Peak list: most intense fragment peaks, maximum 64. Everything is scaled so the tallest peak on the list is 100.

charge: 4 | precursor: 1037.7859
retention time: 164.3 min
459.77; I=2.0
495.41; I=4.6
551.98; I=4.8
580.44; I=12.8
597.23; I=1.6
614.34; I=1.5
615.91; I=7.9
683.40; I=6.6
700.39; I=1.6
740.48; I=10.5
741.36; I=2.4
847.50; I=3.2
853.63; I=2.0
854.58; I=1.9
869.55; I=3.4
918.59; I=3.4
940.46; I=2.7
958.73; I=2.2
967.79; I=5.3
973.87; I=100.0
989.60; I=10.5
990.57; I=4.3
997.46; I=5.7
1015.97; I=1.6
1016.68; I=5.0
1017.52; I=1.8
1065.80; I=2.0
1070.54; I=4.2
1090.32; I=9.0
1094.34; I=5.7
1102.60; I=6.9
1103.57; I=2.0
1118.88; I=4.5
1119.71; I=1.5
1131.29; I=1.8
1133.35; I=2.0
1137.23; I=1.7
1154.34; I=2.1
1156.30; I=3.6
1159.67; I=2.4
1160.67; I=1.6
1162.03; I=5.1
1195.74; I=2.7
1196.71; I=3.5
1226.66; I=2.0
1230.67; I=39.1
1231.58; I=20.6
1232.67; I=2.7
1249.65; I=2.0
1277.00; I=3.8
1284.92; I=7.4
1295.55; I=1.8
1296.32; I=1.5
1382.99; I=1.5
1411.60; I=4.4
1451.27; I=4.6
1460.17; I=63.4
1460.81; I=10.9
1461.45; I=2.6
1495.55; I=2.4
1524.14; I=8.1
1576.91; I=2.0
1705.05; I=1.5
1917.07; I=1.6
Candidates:
* [+229.1629]-EEETEAAIGAPPTATEGPETK[+229.1629]PVLM[+15.9949]ALAEGPGAEGPR, probability 90%
Mods: a TMT 6/10/11-plex tag on the N-terminus, a TMT 6/10/11-plex tag on K21 and oxidation on M25; Chemical formula: C173[13C]8H293N43[15N]2O63S; Precursor mass error: +2.6 ppm; Matched intensity: 73%; Bonds covered: 12 of 36; Neutral mass: 4147.114 Da; Stretches of unproven order: E1-E5, P11-A14, T15-K21, P22-L27, P31-R37
Annotated peaks: 580.44 b9++, 615.91 b10++, 683.40 y7+, 740.48 y8+, 741.36 y8+ iso1, 847.50 b5+, 869.55 y9+, 918.59 b6+, 940.46 y10+, 973.87 y27+++, 989.60 b7+, 990.57 b7+ iso1, 997.46 y28+++, 1102.60 b8+, 1103.57 b8+ iso1, 1159.67 b9+, 1160.67 b9+ iso1, 1230.67 b10+, 1231.58 b10+ iso1, 1277.00 y23++, 1284.92 b21++, 1460.17 y27++, 1495.55 y28++, 1524.14 y29++

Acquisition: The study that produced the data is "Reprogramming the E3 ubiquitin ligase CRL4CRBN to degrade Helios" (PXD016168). The sample was taken from Homo sapiens. The sample: run type: fraction series; strain: Jurkat; material: cells; health: T-cell acute lymphoblastic leukemia cell line; time: 4 hours; tmt channels: vehicle (DMSO) x3, ALV1 1 µM, ALV2 1 µM; fraction: 15. Proteins were subjected to digestion with trypsin. The peptide ions were fragmented by CID; the mass spectrometer was Orbitrap Fusion Lumos. The fragment scans are low resolution (about ±0.5 m/z).